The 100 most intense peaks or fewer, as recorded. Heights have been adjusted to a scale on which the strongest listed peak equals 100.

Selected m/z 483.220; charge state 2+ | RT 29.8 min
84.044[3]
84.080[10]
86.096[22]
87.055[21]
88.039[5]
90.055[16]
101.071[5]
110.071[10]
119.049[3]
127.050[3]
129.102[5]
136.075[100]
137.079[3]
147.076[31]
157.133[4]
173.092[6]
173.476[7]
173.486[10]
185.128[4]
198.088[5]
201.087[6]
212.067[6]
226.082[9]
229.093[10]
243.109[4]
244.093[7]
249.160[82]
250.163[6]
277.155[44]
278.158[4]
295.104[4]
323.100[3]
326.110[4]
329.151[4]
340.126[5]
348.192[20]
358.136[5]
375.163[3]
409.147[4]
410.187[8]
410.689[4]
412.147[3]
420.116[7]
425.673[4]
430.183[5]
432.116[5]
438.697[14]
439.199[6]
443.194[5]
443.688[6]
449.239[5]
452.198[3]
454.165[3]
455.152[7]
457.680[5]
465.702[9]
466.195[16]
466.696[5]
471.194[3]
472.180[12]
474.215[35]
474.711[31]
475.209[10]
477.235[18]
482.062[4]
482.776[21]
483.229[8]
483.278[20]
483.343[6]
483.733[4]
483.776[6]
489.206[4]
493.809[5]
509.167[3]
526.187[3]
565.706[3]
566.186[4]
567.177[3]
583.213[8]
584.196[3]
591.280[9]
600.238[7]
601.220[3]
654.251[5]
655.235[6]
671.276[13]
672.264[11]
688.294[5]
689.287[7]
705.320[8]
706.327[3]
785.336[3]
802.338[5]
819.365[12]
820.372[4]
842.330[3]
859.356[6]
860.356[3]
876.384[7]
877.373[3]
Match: YLAENNNGA
How sure: 99%
Monoisotopic mass: 964.4250 Da
Bond coverage: 7 of 8
From protein: Paired amphipathic helix protein Sin3a (SIN3A, Q96ST3)
Protein positions: 1024-1032
Protein's organism: Homo sapiens
Precursor neutral mass: 964.425 Da
Order not fixed by the main ion series: Y1-L2
Assigned peaks:
- 84.044: Imm-E-H2O
- 86.096: Imm-L/I
- 87.055: Imm-N
- 90.055: y(1)
- 136.075: Imm-Y
- 137.079: Imm-Y+i
- 147.076: y(2)
- 157.133: LA-CO internal
- 173.092: AE-CO internal
- 185.128: LA internal
- 201.087: AE internal
- 229.093: NN internal
- 243.109: y(3)-H2O
- 244.093: y(3)-NH3
- 249.160: a(2)
- 250.163: a(2)+i
- 277.155: b(2)
- 278.158: b(2)+i
- 348.192: b(3)
- 358.136: y(4)-NH3
- 375.163: y(4)
- 449.239: a(4)
- 472.180: y(5)-NH3
- 474.215: prec-H2O^2
- 474.711: prec-NH3^2
- 475.209: prec-NH3^2+i
- 477.235: b(4)
- 489.206: y(5)
- 591.280: b(5)
- 600.238: y(6)-H2O
- 601.220: y(6)-NH3
- 671.276: y(7)-H2O
- 672.264: y(7)-NH3
- 688.294: b(6)-NH3
- 689.287: y(7)
- 705.320: b(6)
- 706.327: b(6)+i
- 785.336: y(8)-NH3
- 802.338: b(7)-NH3
- 819.365: b(7)
- 820.372: b(7)+i
- 859.356: b(8)-NH3
- 860.356: b(8)-NH3+i
- 876.384: b(8)

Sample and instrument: The sample material stems from Homo sapiens. Recorded for this sample: run type: fraction series; strain: SK-N-MC expressing HLA-A*02:01; material: cells; health: Ewing sarcoma; treatment: interferon gamma; dose: 100 IU/mL; time: 24 h; extract: HLA class I peptides (bb7.2 immunoprecipitation); fraction: 7. Was there a digestion step? No, the peptides were measured without protease treatment. The instrument was Orbitrap Fusion, and the fragmentation method was HCD.